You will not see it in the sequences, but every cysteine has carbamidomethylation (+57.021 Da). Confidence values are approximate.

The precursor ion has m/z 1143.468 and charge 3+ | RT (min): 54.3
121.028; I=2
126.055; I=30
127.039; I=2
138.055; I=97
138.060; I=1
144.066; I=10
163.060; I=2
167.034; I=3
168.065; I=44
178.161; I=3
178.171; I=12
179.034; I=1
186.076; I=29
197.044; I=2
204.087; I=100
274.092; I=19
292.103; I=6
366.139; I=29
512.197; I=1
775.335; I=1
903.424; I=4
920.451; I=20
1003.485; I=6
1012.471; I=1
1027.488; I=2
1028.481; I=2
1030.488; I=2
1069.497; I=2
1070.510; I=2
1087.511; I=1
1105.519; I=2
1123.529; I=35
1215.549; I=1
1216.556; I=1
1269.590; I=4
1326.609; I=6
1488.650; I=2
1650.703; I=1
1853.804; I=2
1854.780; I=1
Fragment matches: none
Putative peptide: no peptide assigned

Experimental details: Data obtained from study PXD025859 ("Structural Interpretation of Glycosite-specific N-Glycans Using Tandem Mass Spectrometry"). The proteins had been digested by trypsin. Tandem mass spectra were obtained on Orbitrap Fusion Lumos by means of HCD fragmentation.